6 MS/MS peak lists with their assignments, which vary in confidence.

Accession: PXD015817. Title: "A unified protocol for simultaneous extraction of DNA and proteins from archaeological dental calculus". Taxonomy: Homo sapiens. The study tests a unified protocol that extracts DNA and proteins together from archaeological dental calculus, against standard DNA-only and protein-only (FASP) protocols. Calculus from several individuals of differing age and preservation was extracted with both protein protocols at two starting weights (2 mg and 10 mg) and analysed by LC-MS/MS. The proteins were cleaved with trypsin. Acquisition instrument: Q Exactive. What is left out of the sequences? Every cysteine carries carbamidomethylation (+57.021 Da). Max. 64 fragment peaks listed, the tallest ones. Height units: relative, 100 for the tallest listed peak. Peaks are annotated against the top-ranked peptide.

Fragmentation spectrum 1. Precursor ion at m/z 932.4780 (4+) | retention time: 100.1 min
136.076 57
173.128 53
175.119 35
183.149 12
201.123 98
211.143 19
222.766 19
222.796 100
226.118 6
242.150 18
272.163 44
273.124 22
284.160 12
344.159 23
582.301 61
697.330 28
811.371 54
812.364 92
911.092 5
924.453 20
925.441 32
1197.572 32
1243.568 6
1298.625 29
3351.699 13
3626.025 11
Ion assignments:
m/z 201.123: b2
m/z 582.301: y4
m/z 136.076: immonium Y
m/z 811.371: y6
m/z 173.128: a2
m/z 272.163: b3
m/z 175.119: y1
m/z 1197.572: y9
m/z 1298.625: y23 2+
m/z 697.330: y5
m/z 924.453: y7
m/z 242.150: int QL
m/z 284.160: int PSV
Sequence: TVAAPSVFIFPPSDEQLKSGTASVVCLLNN[+0.9840]FYPR isolated at M+1 - 90%
Observed mass: 3725.883 Da (M+1 peak)

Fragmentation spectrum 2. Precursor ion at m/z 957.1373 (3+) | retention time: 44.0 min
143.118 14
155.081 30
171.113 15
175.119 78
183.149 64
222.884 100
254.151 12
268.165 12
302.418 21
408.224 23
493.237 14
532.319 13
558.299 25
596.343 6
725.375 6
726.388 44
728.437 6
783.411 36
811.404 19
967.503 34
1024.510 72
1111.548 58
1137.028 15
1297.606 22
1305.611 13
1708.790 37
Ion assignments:
m/z 175.119: y1
m/z 1024.510: y12
m/z 1111.548: y13
m/z 726.388: y8
m/z 783.411: y9
m/z 967.503: y11
m/z 155.081: int GP
m/z 558.299: y6
m/z 408.224: b5-H2O
m/z 1297.606: y15
m/z 171.113: b2
m/z 143.118: a2
m/z 493.237: int PP[+15.9949]GPAG
m/z 254.151: b3-H2O
m/z 268.165: int GPI
m/z 596.343: b7
Sequence: GLTGPIGPP[+15.9949]GPAGAP[+15.9949]GDKGESGPSGPAGPTGAR - 30%
Observed mass: 2868.390 Da

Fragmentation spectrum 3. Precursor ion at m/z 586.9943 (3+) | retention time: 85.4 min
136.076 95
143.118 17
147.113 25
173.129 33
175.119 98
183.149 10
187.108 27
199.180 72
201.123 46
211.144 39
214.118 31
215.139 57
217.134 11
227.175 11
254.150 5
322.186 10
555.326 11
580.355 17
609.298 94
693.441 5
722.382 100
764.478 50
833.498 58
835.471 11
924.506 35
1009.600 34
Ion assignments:
m/z 722.382: y6
m/z 175.119: y1
m/z 609.298: y5
m/z 199.180: int LL-CO
m/z 764.478: b8
m/z 211.144: int PL
m/z 924.506: b9
m/z 580.355: b6
m/z 835.471: y7
m/z 227.175: int LL
m/z 183.149: int PL-CO
m/z 322.186: y2
m/z 254.150: int VGP
m/z 693.441: b7
Sequence: GRVGPLLACIIGTQ[+0.9840]FR - 95%
Precursor mass error: +0.0 ppm
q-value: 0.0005
Observed mass: 1757.961 Da

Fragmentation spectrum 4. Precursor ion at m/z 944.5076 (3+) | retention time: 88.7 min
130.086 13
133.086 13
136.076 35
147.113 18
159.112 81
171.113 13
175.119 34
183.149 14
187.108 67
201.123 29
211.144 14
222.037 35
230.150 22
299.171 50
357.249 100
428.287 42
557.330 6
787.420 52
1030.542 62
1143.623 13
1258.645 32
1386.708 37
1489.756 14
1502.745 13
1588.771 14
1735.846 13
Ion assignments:
m/z 357.249: y3
m/z 159.112: a2
m/z 187.108: b2
m/z 1030.542: y10
m/z 787.420: y7
m/z 299.171: int LGQ
m/z 428.287: y4
m/z 1386.708: y14
m/z 1258.645: y12
m/z 201.123: int LS
m/z 230.150: int TK
m/z 147.113: y1
m/z 183.149: int PL-CO
m/z 211.144: int PL
m/z 1588.771: y16
m/z 171.113: int LG
m/z 1143.623: y11
m/z 1735.846: y17
m/z 130.086: y1-NH3
m/z 557.330: y5
Sequence: SVLGQLGITKVFSN[+0.9840]GADLSGVTEEAPLK - 85%
Precursor mass error: +1.6 ppm
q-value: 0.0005
Observed mass: 2830.501 Da

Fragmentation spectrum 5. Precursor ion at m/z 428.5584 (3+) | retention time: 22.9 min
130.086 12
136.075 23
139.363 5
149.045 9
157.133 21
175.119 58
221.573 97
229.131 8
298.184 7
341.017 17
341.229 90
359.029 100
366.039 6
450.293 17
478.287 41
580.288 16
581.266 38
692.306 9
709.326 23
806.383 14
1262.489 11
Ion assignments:
m/z 341.229: b3
m/z 175.119: y1
m/z 478.287: b4
m/z 581.266: y4
m/z 136.075: immonium Y
m/z 709.326: y5
m/z 157.133: a2
m/z 450.293: a4
m/z 806.383: y6
m/z 692.306: y5-NH3
Sequence: AIRHPQYNQ[+0.9840]R - 85%; AIRHPQYN[+0.9840]QR - 5%; AIRHPQ[+0.9840]YNQR - 5%
The doubt is over which residue is modified.
Precursor mass error: +0.2 ppm
Observed mass: 1282.653 Da

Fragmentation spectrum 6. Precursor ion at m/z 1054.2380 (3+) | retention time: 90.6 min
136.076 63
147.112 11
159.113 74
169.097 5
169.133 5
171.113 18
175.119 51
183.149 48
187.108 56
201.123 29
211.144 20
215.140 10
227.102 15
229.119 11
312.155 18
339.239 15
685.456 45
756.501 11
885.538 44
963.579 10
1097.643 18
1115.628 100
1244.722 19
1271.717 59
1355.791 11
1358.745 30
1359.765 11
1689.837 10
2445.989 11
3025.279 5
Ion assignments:
m/z 1115.628: y10
m/z 159.113: a2
m/z 1271.717: y12
m/z 187.108: b2
m/z 183.149: int PL-CO
m/z 685.456: y6
m/z 885.538: y8
m/z 1358.745: y13
m/z 201.123: int LS
m/z 211.144: int PL
m/z 1244.722: b12
m/z 1097.643: b11
m/z 171.113: int LG
m/z 339.239: int PLK
m/z 229.119: int DL
m/z 756.501: y7
m/z 147.112: y1
m/z 215.140: int IT
m/z 169.097: b2-H2O
Sequence: SVLGQ[+0.9840]LGITKVFSN[+0.9840]GADLSGVTEEAPLKLSK - 75%
Observed mass: 3159.692 Da